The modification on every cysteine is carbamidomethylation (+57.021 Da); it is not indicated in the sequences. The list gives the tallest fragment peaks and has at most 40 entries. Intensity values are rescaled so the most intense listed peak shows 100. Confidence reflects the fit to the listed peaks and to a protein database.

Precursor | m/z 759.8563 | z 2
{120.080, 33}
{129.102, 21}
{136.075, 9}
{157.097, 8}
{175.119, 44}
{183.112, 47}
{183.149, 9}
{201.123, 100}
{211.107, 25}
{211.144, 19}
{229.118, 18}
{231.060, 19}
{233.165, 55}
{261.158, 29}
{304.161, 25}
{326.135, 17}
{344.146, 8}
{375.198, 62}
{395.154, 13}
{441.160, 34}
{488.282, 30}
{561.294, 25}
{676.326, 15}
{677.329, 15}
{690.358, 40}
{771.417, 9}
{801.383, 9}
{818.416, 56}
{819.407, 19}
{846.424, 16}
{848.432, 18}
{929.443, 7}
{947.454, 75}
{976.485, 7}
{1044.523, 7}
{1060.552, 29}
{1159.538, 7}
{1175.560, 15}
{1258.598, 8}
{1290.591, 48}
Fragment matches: 175.119 -> y1 +R, 304.161 -> y2 +E, 375.198 -> y3 +A, 488.282 -> y4 +I, 690.358 -> y5 +W[Oxidation], 818.416 -> y6 +Q, 947.454 -> y7 +E, 1060.552 -> y8 +L, 1175.560 -> y9 +D, 1290.591 -> y10 +D, 229.118 -> b2 +EV, 344.146 -> b3 +D, 801.383 -> y6-NH3, 929.443 -> y7-H2O, 211.107 -> b2-H2O, 326.135 -> b3-H2O, 441.160 -> b4-H2O, 201.123 -> a2, 231.060 -> DD internal
Interpretation: EVDDLEQW[Oxidation]IAER
Match confidence: probable, 90%
Elemental formula: C65H99N17O25; Calculated monoisotopic mass: 1517.6998 Da; Mass error: -1.2 ppm; Intensity explained: 63%; Bond coverage: 10 of 11; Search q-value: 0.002; Protein's organism: Mus musculus; Observed mass: 1517.698 Da; Residues the ladder does not order: E1-V2

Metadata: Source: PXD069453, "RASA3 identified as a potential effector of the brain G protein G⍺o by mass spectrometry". The sample was obtained from Mus musculus. Conditions of this sample: material: whole brain lysate immunoprecipitate; treatment: control IgG IP; extract: gel plug in-gel tryptic digest. Proteins were subjected to digestion with trypsin. Mass spectrometer used: Q Exactive Plus.